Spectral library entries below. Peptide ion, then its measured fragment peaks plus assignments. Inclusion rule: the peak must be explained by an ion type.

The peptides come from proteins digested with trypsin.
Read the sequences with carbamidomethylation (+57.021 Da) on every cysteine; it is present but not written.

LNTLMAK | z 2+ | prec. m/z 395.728
129.102 <95> (y1-H2O), 130.086 <30> (y1-NH3), 147.113 <52> (y1), 200.139 <33> (a2), 218.150 <87> (y2)
228.135 <36> (b2), 311.171 <29> (b3-H2O), 329.183 <23> (b3), 349.190 <100> (y3), 462.280 <28> (y4)
563.323 <77> (y5), 659.351 <25> (y6-H2O), 660.344 <63> (y6-NH3), 677.366 <98> (y6)
Chance of being right: 0.99

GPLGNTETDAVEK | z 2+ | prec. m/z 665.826
127.087 <88> (a2), 129.102 <8> (y1-H2O), 147.113 <16> (y1), 155.081 <100> (b2), 240.171 <10> (a3)
258.146 <19> (y2-H2O), 268.166 <21> (b3), 276.154 <20> (y2), 325.189 <9> (b4), 422.199 <10> (b5-NH3)
446.261 <23> (y4), 561.288 <10> (y5), 637.308 <9> (y12++), 662.334 <16> (y6), 791.372 <14> (y7)
892.420 <31> (y8), 1006.469 <15> (y9), 1046.469 <10> (y10-NH3), 1063.489 <73> (y10), 1176.576 <15> (y11)
Chance of being right: 0.99

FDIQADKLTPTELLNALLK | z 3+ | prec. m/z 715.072
101.071 <13> (imm Q), 120.081 <100> (imm F), 129.102 <44> (y1-H2O), 130.086 <12> (y1-NH3), 147.113 <25> (y1)
199.108 <16> (int TP), 235.108 <31> (a2), 242.149 <26> (int IQ), 260.196 <22> (y2), 263.103 <66> (b2)
299.172 <15> (int LNA), 328.150 <12> (int PTE), 373.280 <10> (y3), 376.186 <10> (b3), 412.254 <10> (int LLNA)
441.235 <10> (int PTEL), 504.246 <10> (b4), 556.334 <13> (y10++), 556.840 <17> (y10++ M+1), 558.362 <28> (y5)
671.448 <34> (y6), 784.543 <25> (y7), 876.006 <15> (y16-NH3++), 913.587 <22> (y8), 931.481 <13> (b8)
1032.530 <16> (b9), 1111.671 <55> (y10), 1212.717 <16> (y11)
Chance of being right: 0.99